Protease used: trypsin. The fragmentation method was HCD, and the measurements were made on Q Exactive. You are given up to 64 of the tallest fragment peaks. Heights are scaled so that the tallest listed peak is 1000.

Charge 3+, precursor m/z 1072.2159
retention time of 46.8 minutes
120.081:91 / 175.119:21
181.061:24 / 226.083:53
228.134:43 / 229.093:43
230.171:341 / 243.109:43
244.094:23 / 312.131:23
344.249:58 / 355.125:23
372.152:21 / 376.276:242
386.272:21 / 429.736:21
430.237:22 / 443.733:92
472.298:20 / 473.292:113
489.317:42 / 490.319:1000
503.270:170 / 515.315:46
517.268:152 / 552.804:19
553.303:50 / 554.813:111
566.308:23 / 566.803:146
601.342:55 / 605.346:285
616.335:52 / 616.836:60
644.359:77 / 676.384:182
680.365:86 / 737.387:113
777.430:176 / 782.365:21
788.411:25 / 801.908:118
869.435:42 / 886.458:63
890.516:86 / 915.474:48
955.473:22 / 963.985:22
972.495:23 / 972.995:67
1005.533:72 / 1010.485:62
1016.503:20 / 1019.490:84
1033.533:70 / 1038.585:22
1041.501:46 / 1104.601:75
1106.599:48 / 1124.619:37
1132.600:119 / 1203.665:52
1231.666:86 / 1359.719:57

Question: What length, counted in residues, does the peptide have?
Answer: 23 residues.

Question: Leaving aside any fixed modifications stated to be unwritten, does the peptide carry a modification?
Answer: Yes, the following: a TMT 6/10/11-plex tag on the N-terminus, oxidation on M15 and a TMT 6/10/11-plex tag on K23.

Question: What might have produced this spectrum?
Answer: (+229.16)-REEQNFVVQNEINNM(+15.99)SFLTADNK(+229.16) 99%

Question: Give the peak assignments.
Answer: 376.276 -> y1, 490.319 -> y2, 605.346 -> y3, 676.384 -> y4, 777.430 -> y5, 890.516 -> y6, 1124.619 -> y8, 386.272 -> b1, 515.315 -> b2, 644.359 -> b3, 886.458 -> b5, 443.733 -> b5(2+), 1033.533 -> b6, 517.268 -> b6(2+), 1132.600 -> b7, 566.803 -> b7(2+), 1231.666 -> b8, 616.335 -> b8(2+), 1359.719 -> b9, 680.365 -> b9(2+), 737.387 -> b10(2+), 801.908 -> b11(2+), 915.474 -> b13(2+), 972.495 -> b14(2+), 473.292 -> y2-NH3, 1106.599 -> y8-H2O, 869.435 -> b5-NH3, 1016.503 -> b6-NH3, 963.985 -> b14-NH3(2+), 1005.533 -> a6, 1104.601 -> a7, 1203.665 -> a8, 226.083 -> int NE-H2O, 228.134 -> int VQ, 229.093 -> int NN, 243.109 -> int QN, 244.094 -> int NE, 372.152 -> int EQN, 120.081 -> immonium F, 230.171 -> tag ion, 616.836 -> b8(2+) isotope

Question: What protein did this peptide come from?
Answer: Ryanodine receptor 1 (Ryr1, E9PZQ0), residues 3454 to 3476.